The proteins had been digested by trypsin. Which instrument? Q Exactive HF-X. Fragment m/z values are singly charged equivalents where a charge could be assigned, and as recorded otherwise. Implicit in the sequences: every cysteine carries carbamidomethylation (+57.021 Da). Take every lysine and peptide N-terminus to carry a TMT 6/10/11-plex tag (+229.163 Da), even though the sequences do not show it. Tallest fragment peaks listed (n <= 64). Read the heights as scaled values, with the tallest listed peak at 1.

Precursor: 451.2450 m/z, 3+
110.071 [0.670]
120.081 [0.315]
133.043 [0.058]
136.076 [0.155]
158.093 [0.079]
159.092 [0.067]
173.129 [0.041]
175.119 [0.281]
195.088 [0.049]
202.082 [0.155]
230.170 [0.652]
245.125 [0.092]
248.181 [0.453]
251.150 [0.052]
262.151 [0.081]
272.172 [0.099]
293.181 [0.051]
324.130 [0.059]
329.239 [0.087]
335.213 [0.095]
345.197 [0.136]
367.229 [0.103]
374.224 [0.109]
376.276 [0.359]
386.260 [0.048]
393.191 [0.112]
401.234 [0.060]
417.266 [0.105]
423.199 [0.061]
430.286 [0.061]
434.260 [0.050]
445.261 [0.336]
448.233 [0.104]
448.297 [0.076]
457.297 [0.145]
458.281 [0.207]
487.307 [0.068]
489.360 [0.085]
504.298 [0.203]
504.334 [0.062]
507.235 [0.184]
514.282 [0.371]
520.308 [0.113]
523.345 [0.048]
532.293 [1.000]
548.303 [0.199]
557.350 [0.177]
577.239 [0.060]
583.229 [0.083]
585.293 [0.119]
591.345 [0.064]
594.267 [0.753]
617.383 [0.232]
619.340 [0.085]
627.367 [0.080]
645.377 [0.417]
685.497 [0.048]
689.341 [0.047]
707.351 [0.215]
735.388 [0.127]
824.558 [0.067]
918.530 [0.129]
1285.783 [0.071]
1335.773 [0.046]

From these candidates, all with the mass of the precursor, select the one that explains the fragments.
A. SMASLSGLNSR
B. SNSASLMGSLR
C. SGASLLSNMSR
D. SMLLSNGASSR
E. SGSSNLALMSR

C - SGASLLSNMSR. The counts of b and y ions that match are 2 for A, 1 for B, 10 for C, 2 for D and 4 for E.

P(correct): 99%
What each peak is: 158.093: y1-17 | 175.119: y1 | 230.170: intact tag | 245.125: y2-17 | 262.151: y2 | 374.224: b2 | 393.191: y3 | 417.266: a3 | 445.261: b3 | 504.298: a4 | 507.235: y4 | 514.282: b4-18 | 532.293: b4 | 577.239: y5-17 | 594.267: y5 | 617.383: a5 | 627.367: b5-18 | 645.377: b5 | 689.341: y6-18 | 707.351: y6